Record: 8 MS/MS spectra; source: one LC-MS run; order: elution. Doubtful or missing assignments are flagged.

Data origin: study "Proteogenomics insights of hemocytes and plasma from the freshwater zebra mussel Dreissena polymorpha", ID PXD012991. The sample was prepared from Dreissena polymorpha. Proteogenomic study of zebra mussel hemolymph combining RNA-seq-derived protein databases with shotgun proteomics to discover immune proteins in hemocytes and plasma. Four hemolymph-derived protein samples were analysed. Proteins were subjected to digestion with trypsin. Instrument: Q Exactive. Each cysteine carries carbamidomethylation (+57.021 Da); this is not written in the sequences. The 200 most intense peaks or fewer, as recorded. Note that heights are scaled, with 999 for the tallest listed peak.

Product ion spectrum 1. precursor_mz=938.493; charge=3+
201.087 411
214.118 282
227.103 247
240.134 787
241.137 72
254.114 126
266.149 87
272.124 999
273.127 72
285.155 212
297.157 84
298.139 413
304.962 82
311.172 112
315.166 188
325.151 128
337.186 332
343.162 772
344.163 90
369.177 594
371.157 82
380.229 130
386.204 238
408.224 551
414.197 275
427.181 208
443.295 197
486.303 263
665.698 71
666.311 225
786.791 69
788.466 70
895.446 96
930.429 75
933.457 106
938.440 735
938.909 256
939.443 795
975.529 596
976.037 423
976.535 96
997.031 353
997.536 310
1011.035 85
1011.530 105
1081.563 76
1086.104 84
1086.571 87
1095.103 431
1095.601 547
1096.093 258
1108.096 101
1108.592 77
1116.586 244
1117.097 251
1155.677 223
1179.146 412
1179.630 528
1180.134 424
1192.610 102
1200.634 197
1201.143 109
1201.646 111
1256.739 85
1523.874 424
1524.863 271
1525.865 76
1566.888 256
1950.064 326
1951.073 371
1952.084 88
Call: no confident match

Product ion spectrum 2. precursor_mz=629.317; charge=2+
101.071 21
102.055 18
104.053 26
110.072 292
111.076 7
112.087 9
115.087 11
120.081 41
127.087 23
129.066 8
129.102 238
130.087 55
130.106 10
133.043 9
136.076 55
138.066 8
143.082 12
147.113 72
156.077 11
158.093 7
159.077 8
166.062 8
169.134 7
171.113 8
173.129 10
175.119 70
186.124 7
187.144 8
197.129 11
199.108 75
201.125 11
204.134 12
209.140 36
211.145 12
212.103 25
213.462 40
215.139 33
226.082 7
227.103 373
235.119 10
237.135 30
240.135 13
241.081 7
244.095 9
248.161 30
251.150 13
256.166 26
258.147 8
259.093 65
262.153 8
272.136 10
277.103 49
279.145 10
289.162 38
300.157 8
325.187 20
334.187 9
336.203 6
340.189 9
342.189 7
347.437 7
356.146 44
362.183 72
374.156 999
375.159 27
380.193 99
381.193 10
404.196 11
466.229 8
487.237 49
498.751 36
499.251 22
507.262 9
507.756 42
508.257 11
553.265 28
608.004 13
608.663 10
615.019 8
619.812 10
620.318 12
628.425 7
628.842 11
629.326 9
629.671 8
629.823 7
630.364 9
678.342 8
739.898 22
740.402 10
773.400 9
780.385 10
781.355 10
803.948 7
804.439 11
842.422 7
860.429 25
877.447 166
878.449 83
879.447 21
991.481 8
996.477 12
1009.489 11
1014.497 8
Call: EIHPNISSMTK isolated at M+1
Estimated confidence: confident
Fragment matches:
- y1, 147.113
- y2, 248.161
- y4, 466.229
- y5, 553.265
- y7, 780.385
- y8, 877.447
- y9, 1014.497
- y9²⁺, 507.756
- b3, 380.193
- y1-H2O, 129.102
- y1-NH3, 130.087
- y9-H2O²⁺, 498.751
- b3-H2O, 362.183
- b7-H2O, 773.400
- b8-H2O, 860.429
- a1, 102.055
- a2, 215.139
- prec-H2O²⁺, 619.812
- PNI internal, 325.187
- PNISS internal, 499.251
- imm. M, 104.053
- imm. H, 110.072
- imm. H isotope, 111.076
- y1-H2O isotope, 130.106
- b3 isotope, 381.193
- y9²⁺ isotope, 508.257
- prec-H2O²⁺ isotope, 620.318
- y8 isotope, 878.449
- y8 2nd isotope, 879.447

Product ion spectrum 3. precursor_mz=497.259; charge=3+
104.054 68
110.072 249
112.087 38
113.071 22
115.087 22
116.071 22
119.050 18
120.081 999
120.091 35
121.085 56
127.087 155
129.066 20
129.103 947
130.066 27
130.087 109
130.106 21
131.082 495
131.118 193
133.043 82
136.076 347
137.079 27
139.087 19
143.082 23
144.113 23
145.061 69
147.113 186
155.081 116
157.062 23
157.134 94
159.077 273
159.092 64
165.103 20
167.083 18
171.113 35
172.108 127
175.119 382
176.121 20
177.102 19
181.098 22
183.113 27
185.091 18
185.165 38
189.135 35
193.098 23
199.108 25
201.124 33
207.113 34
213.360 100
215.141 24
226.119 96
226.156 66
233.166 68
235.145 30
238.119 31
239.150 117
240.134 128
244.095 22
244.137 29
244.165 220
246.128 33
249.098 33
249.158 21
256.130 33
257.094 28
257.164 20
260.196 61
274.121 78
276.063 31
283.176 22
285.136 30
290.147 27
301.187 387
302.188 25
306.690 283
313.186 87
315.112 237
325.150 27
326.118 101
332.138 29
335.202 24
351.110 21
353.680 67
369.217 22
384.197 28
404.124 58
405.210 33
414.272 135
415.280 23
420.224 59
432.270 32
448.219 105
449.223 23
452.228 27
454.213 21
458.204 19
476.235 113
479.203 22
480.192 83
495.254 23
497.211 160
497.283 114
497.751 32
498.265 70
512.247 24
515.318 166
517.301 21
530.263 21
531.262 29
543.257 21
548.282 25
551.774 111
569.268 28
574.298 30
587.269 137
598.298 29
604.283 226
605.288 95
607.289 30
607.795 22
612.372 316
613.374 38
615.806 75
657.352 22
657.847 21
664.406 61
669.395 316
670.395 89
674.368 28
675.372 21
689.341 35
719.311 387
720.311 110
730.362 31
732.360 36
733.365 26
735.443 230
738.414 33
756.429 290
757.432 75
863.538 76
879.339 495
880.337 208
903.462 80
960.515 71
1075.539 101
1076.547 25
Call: SAQKN[+0.9840]GFSGPTLGPK
Estimated confidence: confident
Fragment matches:
- y1, 147.113
- y2, 244.165
- y3, 301.187
- y4, 414.272
- y5, 515.318
- y6, 612.372
- y6²⁺, 306.690
- y7, 669.395
- y7²⁺, 335.202
- y8, 756.429
- y10, 960.515
- y11, 1075.539
- b2, 159.077
- b5, 530.263
- y1-H2O, 129.103
- y1-NH3, 130.087
- y2-H2O, 226.156
- y3-H2O, 283.176
- y5-H2O²⁺, 249.158
- y8-H2O, 738.414
- y13-H2O²⁺, 657.352
- b5-H2O, 512.247
- b6-H2O, 569.268
- b6-H2O²⁺, 285.136
- a2, 131.082
- GPT-H2O internal, 238.119
- GPT internal, 256.130
- KN[+0.9840]GF internal, 448.219
- imm. F, 120.081
- imm. F isotope, 121.085
- y1-H2O isotope, 130.106
- y3 isotope, 302.188
- KN[+0.9840]GF internal isotope, 449.223
- y6 isotope, 613.374
- y7 isotope, 670.395
- y8 isotope, 757.432
- y11 isotope, 1076.547

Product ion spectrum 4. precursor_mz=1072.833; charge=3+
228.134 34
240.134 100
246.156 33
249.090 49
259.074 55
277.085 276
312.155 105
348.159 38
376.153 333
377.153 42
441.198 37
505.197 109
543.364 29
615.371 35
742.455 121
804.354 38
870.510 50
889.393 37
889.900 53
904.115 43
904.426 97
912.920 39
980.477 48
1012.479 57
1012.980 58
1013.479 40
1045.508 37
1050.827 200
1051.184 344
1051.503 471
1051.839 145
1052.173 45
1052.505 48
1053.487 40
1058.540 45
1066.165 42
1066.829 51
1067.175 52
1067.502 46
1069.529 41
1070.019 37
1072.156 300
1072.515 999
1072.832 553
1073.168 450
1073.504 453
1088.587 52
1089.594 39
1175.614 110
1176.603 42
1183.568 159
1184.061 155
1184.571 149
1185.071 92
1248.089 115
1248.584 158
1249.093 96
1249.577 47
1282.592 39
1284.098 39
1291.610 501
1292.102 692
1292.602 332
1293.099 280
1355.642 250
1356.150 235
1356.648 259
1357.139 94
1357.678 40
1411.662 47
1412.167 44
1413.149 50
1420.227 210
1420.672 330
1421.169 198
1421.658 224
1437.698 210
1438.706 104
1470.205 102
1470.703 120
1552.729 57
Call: M[+15.9949]EVEKSETQLAERDDMMSSMQAQLALAR isolated at M+2
Estimated confidence: confident
Fragment matches:
- y2, 246.156
- y5, 543.364
- y7, 742.455
- y8, 870.510
- y10, 1088.587
- y11, 1175.614
- y13, 1437.698
- y14, 1552.729
- y18²⁺, 1012.479
- y21²⁺, 1183.568
- y22²⁺, 1248.089
- y23²⁺, 1291.610
- y24²⁺, 1355.642
- b2, 277.085
- b3, 376.153
- b4, 505.197
- b15²⁺, 889.393
- y13-NH3, 1420.672
- y23-H2O²⁺, 1282.592
- y25-NH3²⁺, 1411.662
- b2-H2O, 259.074
- b3-CH4SO, 312.155
- b4-CH4SO, 441.198
- a2, 249.090
- a3, 348.159
- prec-CH4SO³⁺, 1050.827
- prec-H2O³⁺, 1066.165
- b3 isotope, 377.153
- b15²⁺ isotope, 889.900
- y18²⁺ isotope, 1012.980
- y18²⁺ 2nd isotope, 1013.479
- y10 isotope, 1089.594
- y21²⁺ isotope, 1184.061
- y21²⁺ 2nd isotope, 1184.571
- y21²⁺ 3rd isotope, 1185.071
- y22²⁺ isotope, 1248.584
- y22²⁺ 2nd isotope, 1249.093
- y23²⁺ isotope, 1292.102
- y23²⁺ 2nd isotope, 1292.602
- y23²⁺ 3rd isotope, 1293.099
- y24²⁺ isotope, 1356.150
- y24²⁺ 2nd isotope, 1356.648
- y24²⁺ 3rd isotope, 1357.139
- y25-NH3²⁺ isotope, 1412.167
- y13 isotope, 1438.706

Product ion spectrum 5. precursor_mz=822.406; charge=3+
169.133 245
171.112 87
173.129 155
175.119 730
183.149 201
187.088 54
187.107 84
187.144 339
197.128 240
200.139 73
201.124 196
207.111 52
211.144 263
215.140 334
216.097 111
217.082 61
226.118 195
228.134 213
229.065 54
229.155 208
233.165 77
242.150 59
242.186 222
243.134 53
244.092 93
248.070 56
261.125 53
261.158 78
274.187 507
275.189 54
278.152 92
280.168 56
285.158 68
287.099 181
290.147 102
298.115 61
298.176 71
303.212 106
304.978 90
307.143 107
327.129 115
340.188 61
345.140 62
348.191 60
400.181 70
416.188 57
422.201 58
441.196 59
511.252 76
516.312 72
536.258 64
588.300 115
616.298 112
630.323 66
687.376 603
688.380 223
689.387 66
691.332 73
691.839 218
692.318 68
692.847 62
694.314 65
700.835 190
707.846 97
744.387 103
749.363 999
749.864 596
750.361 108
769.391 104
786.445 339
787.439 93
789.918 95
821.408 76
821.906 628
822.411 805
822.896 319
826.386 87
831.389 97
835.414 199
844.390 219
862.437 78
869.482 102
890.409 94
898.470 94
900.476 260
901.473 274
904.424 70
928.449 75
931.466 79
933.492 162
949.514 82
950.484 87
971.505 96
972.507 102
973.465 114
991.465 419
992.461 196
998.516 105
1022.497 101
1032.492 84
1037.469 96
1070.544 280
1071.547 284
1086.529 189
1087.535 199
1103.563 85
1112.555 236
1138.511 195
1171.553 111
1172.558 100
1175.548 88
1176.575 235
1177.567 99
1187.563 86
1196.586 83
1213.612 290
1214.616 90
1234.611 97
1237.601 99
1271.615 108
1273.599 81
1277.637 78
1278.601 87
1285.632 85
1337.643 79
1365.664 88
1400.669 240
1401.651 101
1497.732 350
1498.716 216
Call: CSKPLEEFPVTNEM[+15.9949]VGNLLDR isolated at M+1
Estimated confidence: confident
Fragment matches:
- y1, 175.119
- y2, 290.147
- y4, 516.312
- y6, 687.376
- y7, 786.445
- y8, 933.492
- y10, 1176.575
- y11, 1277.637
- b2, 248.070
- b7, 844.390
- b8, 991.465
- b10, 1187.563
- y8-CH4SO, 869.482
- b7-H2O, 826.386
- b8-H2O, 973.465
- b11-NH3, 1271.615
- b18-H2O²⁺, 1022.497
- PVT-H2O internal, 280.168
- GNL internal, 285.158
- PVT internal, 298.176
- TNE-H2O internal, 327.129
- PLE internal, 340.188
- TNE internal, 345.140
- PLEEF internal, 616.298
- y6 isotope, 688.380
- y6 2nd isotope, 689.387
- b8 isotope, 992.461

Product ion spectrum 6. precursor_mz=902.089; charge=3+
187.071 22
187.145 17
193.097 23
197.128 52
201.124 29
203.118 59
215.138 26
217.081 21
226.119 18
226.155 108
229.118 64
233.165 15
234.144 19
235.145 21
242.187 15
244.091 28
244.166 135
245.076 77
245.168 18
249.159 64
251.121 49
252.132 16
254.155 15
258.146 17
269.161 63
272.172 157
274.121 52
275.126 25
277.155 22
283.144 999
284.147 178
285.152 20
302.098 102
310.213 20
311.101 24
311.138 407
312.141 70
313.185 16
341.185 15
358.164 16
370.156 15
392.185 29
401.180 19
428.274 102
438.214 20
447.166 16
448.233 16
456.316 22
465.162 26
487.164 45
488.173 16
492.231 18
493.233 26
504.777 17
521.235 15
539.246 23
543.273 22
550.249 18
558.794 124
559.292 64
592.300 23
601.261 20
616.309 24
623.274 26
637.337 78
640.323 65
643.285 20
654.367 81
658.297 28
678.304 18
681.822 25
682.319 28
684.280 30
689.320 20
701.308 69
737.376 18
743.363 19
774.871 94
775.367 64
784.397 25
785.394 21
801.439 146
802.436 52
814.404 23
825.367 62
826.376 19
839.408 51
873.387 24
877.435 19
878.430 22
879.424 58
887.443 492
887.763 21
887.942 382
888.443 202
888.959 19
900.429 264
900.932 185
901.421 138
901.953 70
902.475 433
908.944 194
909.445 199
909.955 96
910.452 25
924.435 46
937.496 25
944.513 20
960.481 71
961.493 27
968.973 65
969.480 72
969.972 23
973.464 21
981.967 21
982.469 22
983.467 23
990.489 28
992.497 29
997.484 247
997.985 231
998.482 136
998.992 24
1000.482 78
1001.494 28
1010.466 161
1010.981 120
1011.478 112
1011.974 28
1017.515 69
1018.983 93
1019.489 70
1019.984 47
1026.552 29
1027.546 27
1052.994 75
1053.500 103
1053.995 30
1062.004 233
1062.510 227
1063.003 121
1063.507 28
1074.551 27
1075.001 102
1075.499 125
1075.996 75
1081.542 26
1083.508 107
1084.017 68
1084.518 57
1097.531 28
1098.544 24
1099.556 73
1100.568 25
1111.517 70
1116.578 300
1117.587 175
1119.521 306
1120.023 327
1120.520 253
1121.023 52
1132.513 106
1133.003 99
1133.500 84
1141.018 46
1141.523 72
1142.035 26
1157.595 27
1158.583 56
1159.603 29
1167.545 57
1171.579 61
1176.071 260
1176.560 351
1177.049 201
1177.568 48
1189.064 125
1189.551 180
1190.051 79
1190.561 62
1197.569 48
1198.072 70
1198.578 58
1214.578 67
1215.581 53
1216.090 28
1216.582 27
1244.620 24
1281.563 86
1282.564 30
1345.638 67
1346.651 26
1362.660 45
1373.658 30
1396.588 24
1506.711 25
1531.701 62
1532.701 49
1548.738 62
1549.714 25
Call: FYLDEGYPK[+43.0058]WMDVSEFPERPR
Estimated confidence: unlikely
Fragment matches:
- y2, 272.172
- y3, 428.274
- y5, 654.367
- y6, 801.439
- y8, 1017.515
- y9, 1116.578
- y9²⁺, 558.794
- y10²⁺, 616.309
- y11, 1362.660
- y11²⁺, 681.822
- y12, 1548.738
- y12²⁺, 774.871
- y14²⁺, 908.944
- y15²⁺, 990.489
- y16²⁺, 1018.983
- y17²⁺, 1083.508
- y18²⁺, 1141.018
- y19²⁺, 1197.569
- b2, 311.138
- b4, 539.246
- y5-NH3, 637.337
- y6-NH3, 784.397
- y8-NH3, 1000.482
- y9-NH3, 1099.556
- y10-NH3, 1214.578
- y11-NH3, 1345.638
- y12-NH3, 1531.701
- y14-NH3²⁺, 900.429
- y15-NH3²⁺, 981.967
- y16-NH3²⁺, 1010.466
- y17-NH3²⁺, 1075.001
- y18-NH3²⁺, 1132.513
- y19-NH3²⁺, 1189.064
- b4-H2O, 521.235
- a2, 283.144
- EG internal, 187.071
- LD-CO internal, 201.124
- SE internal, 217.081
- LD internal, 229.118
- DE internal, 245.076
- YL-CO internal, 249.159
- PK[+43.0058] internal, 269.161
- YL internal, 277.155
- DEG internal, 302.098
- LDE internal, 358.164
- YLD internal, 392.185
- DEGY internal, 465.162
- PK[+43.0058]WMD internal, 701.308
- a2 isotope, 284.147
- a2 2nd isotope, 285.152
- b2 isotope, 312.141
- y9²⁺ isotope, 559.292
- y11²⁺ isotope, 682.319
- y12²⁺ isotope, 775.367
- y6-NH3 isotope, 785.394
- y6 isotope, 802.436
- y14-NH3²⁺ isotope, 900.932
- y14²⁺ isotope, 909.445
- y15-NH3²⁺ isotope, 982.469
- y8-NH3 isotope, 1001.494
- y16²⁺ isotope, 1019.489
- y16²⁺ 2nd isotope, 1019.984
- y17-NH3²⁺ isotope, 1075.499
- y17-NH3²⁺ 2nd isotope, 1075.996
- y17²⁺ isotope, 1084.017
- y17²⁺ 2nd isotope, 1084.518
- y9-NH3 isotope, 1100.568
- y9 isotope, 1117.587
- y18²⁺ isotope, 1141.523
- y18²⁺ 2nd isotope, 1142.035
- y19²⁺ isotope, 1198.072
- y19²⁺ 2nd isotope, 1198.578
- y10-NH3 isotope, 1215.581
- y10-NH3 2nd isotope, 1216.582
- y11-NH3 isotope, 1346.651
- y12-NH3 isotope, 1532.701

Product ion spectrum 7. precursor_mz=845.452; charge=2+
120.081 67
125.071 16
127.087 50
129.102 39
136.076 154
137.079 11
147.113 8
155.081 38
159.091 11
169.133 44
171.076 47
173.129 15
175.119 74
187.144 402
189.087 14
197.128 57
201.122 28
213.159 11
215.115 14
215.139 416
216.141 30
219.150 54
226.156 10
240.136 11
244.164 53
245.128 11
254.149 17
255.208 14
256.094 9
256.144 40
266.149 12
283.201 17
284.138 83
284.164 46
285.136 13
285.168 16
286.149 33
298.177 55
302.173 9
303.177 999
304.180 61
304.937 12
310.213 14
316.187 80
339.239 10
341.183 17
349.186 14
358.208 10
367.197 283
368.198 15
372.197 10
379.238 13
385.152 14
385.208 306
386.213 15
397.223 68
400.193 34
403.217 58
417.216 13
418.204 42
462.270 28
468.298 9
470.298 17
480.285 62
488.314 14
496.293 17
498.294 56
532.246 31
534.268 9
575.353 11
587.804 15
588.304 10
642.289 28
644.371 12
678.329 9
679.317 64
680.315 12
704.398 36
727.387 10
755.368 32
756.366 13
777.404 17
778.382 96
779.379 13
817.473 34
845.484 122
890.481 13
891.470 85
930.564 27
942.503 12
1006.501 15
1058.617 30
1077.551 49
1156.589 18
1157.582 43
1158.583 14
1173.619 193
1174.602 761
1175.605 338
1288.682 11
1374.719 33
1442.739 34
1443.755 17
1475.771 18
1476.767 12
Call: TITSIPWIVFNN[+0.9840]QR
Estimated confidence: probable
Fragment matches:
- y1, 175.119
- y2, 303.177
- y3, 418.204
- y4, 532.246
- y5, 679.317
- y6, 778.382
- y7, 891.470
- y8, 1077.551
- y9, 1174.602
- y9²⁺, 587.804
- y11, 1374.719
- y12, 1475.771
- b2, 215.139
- b3, 316.187
- b4, 403.217
- y2-H2O, 285.168
- y2-NH3, 286.149
- y3-H2O, 400.193
- y9-NH3, 1157.582
- b2-H2O, 197.128
- b3-H2O, 298.177
- b4-H2O, 385.208
- b5-H2O, 498.294
- a2, 187.144
- TS-H2O internal, 171.076
- SI-CO internal, 173.129
- TS internal, 189.087
- SI internal, 201.122
- IV internal, 213.159
- PW-CO internal, 256.144
- PW internal, 284.138
- ITS internal, 302.173
- IPW internal, 397.223
- PWIV internal, 496.293
- imm. F, 120.081
- imm. W, 159.091
- b2 isotope, 216.141
- y2 isotope, 304.180
- b4-H2O isotope, 386.213
- y9²⁺ isotope, 588.304
- y5 isotope, 680.315
- y6 isotope, 779.379
- y9-NH3 isotope, 1158.583
- y9 isotope, 1175.605
- y12 isotope, 1476.767

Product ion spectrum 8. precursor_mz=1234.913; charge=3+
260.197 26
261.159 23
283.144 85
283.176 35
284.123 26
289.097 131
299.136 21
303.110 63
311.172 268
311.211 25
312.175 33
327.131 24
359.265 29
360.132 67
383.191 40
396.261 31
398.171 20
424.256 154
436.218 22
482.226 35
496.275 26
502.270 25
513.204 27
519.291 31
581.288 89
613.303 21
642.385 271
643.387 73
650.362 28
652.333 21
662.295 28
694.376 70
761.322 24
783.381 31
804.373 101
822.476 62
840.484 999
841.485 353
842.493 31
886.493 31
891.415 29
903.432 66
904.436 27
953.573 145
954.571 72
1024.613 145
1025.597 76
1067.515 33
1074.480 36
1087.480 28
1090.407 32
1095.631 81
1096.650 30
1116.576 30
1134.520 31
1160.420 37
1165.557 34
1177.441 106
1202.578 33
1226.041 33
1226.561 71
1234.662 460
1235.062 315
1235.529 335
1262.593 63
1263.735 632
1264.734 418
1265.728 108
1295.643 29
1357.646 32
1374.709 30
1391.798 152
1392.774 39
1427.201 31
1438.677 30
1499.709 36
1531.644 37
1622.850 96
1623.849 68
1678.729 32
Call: YYADENGYNSPGSLFCAAVCAGAPAAAIPTPADVIK isolated at M+1
Estimated confidence: probable
Fragment matches:
- y2, 260.197
- y3, 359.265
- y6, 642.385
- y8, 840.484
- y9, 953.573
- y10, 1024.613
- y11, 1095.631
- y13, 1263.735
- y15, 1391.798
- y17, 1622.850
- b2, 327.131
- b3, 398.171
- b4, 513.204
- b9, 1090.407
- b10, 1177.441
- b14, 1531.644
- b15, 1678.729
- y8-H2O, 822.476
- b10-NH3, 1160.420
- a2, 299.136
- LF internal, 261.159
- PAD internal, 284.123
- CAG internal, 289.097
- APAA internal, 311.172
- CAGA internal, 360.132
- PADV internal, 383.191
- PAAAI internal, 424.256
- PTPAD internal, 482.226
- PADVI internal, 496.275
- PGSLF internal, 502.270
- PGSLFC internal, 662.295
- APAA internal isotope, 312.175
- y6 isotope, 643.387
- y8 isotope, 841.485
- y8 2nd isotope, 842.493
- y9 isotope, 954.571
- y13 isotope, 1264.734
- y13 2nd isotope, 1265.728
- y17 isotope, 1623.849